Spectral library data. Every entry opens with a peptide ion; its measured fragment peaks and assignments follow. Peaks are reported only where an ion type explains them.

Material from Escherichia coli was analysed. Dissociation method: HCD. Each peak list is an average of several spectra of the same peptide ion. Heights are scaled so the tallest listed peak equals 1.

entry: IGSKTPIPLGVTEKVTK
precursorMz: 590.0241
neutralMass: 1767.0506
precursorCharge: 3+
x: [129.10,130.09,147.11,268.17,292.68,397.75,487.29,536.33,584.35,679.42,697.43,705.42,861.51,974.60,1071.65]
ab: [0.960,0.208,0.412,0.163,0.154,0.190,0.192,0.632,0.245,0.211,0.810,0.441,1.000,0.305,0.525]
assignment: ["y1-H2O","y1-NH3","y1","internal PLG","b6 2+","b8 2+","b5","y10 2+","b6","b7-H2O","b7","y6","y8","y9","y10"]
Confidence: 0.99

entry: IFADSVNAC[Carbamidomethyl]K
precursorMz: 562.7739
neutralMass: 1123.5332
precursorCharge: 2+
x: [120.08,129.10,130.09,147.11,186.09,187.11,191.12,219.11,233.17,261.16,307.14,378.18,475.20,492.22,678.33,793.35,864.39]
ab: [1.000,0.763,0.264,0.376,0.042,0.084,0.113,0.055,0.785,0.257,0.281,0.181,0.080,0.223,0.196,0.201,0.494]
assignment: ["imm F","y1-H2O","y1-NH3","y1","internal NA","internal SV","internal FA-CO","internal FA","a2","b2","y2","y3","y4-NH3","y4","y6","y7","y8"]
Confidence: 0.99